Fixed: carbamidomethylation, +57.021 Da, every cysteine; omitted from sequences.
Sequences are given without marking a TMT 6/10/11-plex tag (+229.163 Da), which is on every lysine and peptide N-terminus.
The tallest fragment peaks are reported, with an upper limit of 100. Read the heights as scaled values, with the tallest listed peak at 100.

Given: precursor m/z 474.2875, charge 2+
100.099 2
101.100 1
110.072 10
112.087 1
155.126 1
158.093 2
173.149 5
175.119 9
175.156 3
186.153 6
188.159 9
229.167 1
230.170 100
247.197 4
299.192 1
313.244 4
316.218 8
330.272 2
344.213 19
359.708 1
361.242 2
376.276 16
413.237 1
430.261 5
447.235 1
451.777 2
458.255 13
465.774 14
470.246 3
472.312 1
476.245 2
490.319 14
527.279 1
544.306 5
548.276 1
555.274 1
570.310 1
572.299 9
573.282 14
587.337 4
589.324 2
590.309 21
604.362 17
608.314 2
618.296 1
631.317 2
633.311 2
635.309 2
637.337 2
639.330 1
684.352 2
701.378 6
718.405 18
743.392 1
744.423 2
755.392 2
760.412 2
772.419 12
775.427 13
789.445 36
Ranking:
1. GGGGGGK | 0.55
Observed mass: 946.560 Da
Annotation: y1 376.28, y3 490.32, y5 604.36, b2 344.21, b4 458.26, b6 572.30, y5-NH3 587.34, a2 316.22, a4 430.26, a6 544.31, precursor-NH3 2+ 465.77, cleaved tag 230.17

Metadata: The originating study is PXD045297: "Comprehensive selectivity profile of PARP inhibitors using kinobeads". Organism(s): Homo sapiens. Conditions of this sample: material: lysate mix of HEK293, K-562, HepG2 cells and placenta; method: kinobeads pull-down, TMT labelled. Digest: trypsin.